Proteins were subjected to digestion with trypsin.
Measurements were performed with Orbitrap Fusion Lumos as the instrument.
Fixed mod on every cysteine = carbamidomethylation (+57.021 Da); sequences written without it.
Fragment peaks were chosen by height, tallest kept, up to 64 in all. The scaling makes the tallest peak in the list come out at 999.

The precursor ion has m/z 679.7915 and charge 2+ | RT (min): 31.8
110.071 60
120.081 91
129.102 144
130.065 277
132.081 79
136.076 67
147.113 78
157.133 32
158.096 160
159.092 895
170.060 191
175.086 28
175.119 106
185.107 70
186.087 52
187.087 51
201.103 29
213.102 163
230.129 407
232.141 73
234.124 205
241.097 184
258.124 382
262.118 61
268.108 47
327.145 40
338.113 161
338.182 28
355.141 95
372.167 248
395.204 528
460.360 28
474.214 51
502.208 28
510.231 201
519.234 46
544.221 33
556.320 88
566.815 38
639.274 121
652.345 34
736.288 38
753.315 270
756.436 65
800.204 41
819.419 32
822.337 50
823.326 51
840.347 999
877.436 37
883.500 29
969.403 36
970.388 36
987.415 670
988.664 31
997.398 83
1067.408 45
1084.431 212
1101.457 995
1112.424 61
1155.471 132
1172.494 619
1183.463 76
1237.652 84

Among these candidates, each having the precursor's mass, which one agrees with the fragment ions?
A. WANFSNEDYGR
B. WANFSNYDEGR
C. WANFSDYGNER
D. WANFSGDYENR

The answer is A. Totals of matched b and y ions: 13 for A, 11 for B, 9 for C and 9 for D.

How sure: 99%
Peak assignments: {"175.119": "y1 +R", "232.141": "y2 +G", "395.204": "y3 +Y", "510.231": "y4 +D", "639.274": "y5 +E", "753.315": "y6 +N", "840.347": "y7 +S", "987.415": "y8 +F", "1101.457": "y9 +N", "1172.494": "y10 +A", "258.124": "b2 +WA", "372.167": "b3 +N", "519.234": "b4 +F", "736.288": "y6-NH3", "822.337": "y7-H2O", "823.326": "y7-NH3", "969.403": "y8-H2O", "970.388": "y8-NH3", "1084.431": "y9-NH3", "1155.471": "y10-NH3", "355.141": "b3-NH3", "502.208": "b4-NH3", "230.129": "a2", "186.087": "internal AN", "234.124": "internal NF-CO", "262.118": "internal NF", "120.081": "F immonium", "136.076": "Y immonium", "159.092": "W immonium"}